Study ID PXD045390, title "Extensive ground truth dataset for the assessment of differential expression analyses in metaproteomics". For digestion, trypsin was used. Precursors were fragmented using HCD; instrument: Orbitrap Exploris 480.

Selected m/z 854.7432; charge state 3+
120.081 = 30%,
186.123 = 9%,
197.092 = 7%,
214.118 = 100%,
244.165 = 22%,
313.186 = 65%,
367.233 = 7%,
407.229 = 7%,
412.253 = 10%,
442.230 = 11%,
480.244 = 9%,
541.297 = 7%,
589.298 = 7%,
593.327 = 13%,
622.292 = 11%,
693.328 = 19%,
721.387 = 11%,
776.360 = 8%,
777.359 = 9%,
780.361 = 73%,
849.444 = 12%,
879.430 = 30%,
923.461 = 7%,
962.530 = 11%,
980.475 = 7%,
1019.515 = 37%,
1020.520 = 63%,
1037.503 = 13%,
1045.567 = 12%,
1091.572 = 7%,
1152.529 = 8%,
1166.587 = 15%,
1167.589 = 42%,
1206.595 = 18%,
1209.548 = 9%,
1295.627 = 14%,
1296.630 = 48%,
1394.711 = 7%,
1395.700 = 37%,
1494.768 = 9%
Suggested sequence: APDPVLQQIEDFGDGTVSANDAFR
Confidence in the match: 0.99
Elemental formula: C111H168N30O40
Share of listed intensity explained: 33%
Precursor neutral mass: 2561.208 Da
Stretches of unproven order: A1-V5, N20-R24
Assigned peaks:
ion	m/z
y5	622.292
y6	693.328
y7	780.361
y8	879.430
y9	980.475
y10	1037.503
y11	1152.529
y12	1209.548
b5	480.244
b6	593.327
b7	721.387
b8	849.444
b9	962.530
b10	1091.572
b11	1206.595
Imm-F	120.081
Probable second peptide in the scan: VNVVEFPWSELYPK (2+), giving b2 214.118, y2 244.165, b3 313.186, y3 407.229, b4 412.253, b5 541.297, y8 1019.515, y9 1166.587, y10 1295.627